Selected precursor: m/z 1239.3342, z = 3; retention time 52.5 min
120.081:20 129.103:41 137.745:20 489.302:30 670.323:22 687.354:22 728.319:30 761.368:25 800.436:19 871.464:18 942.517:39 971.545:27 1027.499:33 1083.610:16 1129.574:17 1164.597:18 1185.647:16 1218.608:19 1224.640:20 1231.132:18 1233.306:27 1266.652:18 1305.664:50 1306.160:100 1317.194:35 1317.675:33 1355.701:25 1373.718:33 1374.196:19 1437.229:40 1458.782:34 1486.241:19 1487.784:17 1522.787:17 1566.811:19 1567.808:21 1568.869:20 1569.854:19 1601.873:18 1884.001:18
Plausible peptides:
1. KAMLQDIAVLTGGQVVSEDMGIKLEN(deam)ISVADLGTAK (prob. 0.50)
2. KAMLQDIAVLTGGQ(deam)VVSEDMGIKLENISVADLGTAK (prob. 0.05)
Same sequence; the site is what is uncertain.
Observed mass: 3714.981 Da
Annotated peaks for the leading candidate:
489.30 y5
1218.61 y12
1266.65 y25^2
1317.19 y26^2
1373.72 y27^2
1458.78 y29^2
687.35 b6
800.44 b7
871.46 b8
1083.61 b10
129.10 y1-18
670.32 b6-17
1305.66 b25-17^2
1233.31 parent-18^3
1306.16 b25-17^2 iso1

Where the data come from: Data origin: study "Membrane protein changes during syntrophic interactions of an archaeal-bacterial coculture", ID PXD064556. The study's record names Nitratidesulfovibrio vulgaris str. Hildenborough and Methanococcus maripaludis S2. Experimental condition: material: whole cells; medium: CCMA medium, anaerobic, 37 °C; time: stationary phase. The enzyme used for digestion was trypsin. Tandem mass spectra were obtained on Orbitrap Exploris 480 by means of HCD fragmentation.